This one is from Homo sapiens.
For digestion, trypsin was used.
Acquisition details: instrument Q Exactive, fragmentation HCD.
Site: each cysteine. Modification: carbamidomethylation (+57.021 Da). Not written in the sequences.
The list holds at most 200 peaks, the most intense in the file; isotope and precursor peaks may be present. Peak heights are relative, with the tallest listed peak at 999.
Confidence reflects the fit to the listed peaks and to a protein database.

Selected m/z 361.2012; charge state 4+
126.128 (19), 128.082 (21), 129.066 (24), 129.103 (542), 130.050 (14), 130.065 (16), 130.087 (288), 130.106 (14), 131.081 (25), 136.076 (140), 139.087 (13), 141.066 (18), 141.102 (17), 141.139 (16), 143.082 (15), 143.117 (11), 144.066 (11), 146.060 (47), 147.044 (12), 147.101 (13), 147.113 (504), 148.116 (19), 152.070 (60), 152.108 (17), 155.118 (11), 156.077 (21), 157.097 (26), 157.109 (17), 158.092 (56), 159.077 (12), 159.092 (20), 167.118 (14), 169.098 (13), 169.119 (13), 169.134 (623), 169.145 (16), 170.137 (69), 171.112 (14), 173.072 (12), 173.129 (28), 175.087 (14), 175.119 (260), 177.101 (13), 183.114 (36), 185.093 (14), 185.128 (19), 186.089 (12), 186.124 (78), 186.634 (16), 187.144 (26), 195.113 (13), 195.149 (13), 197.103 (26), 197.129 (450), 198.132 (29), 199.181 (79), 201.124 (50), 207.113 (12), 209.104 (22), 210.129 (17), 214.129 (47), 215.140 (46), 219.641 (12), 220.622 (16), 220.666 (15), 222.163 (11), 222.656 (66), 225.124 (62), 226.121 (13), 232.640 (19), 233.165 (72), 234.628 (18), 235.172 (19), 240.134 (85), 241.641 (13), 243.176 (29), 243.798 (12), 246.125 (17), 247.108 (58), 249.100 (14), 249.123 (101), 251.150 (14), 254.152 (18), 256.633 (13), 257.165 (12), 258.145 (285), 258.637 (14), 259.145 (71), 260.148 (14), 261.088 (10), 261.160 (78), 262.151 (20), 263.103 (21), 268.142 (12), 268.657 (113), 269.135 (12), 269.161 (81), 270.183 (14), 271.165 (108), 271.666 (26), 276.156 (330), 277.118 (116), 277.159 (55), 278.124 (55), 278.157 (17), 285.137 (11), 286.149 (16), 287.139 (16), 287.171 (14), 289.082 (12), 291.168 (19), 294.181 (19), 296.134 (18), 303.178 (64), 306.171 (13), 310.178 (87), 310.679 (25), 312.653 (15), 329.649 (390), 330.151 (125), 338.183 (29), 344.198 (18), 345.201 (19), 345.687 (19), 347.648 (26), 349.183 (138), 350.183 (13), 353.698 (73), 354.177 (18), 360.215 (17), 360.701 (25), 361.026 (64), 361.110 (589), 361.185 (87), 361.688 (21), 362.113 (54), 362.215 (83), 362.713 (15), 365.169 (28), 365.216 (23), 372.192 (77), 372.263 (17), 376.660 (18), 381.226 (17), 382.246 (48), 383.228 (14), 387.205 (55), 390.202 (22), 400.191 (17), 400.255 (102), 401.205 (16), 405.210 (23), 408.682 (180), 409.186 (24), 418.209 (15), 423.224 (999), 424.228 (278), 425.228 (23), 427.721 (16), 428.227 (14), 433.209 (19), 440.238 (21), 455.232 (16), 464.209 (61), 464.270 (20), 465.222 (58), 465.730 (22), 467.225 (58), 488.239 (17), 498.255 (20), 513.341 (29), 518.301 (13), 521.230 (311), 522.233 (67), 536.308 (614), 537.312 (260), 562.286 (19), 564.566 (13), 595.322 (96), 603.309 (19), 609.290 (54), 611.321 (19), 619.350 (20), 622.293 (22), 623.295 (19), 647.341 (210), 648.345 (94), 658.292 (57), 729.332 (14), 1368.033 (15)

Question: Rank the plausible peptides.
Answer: GKTILISAHGN[+0.9840]SSR
Reliability: 99%

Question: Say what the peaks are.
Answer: 423.224: b13^3, 329.649: y6^2, 521.230: y5, 175.119: y1, 408.682: y8^2, 349.183: y3, 330.151: y6^2+i, 400.255: b4, 186.124: b2, 522.233: y5+i, 464.209: y4, 465.222: y9^2, 658.292: y6, 158.092: y1-17, 278.124: internal SAH-18, 382.246: b4-18, 513.341: b5, 365.169: y7^2, 409.186: y8^2+i, 262.151: y2, 296.134: internal SAH, 372.263: a4, 157.109: y1-18, 729.332: y7, 383.228: b4-17, 287.171: b3, 169.098: b2-17, 350.183: y3+i

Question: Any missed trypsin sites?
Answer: 1, C-terminal to K2.

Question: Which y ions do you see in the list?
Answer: y1, y2, y3, y4, y5, y6, y7, y8 and y9.

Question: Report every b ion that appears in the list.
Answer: b2, b3, b4, b5 and b13.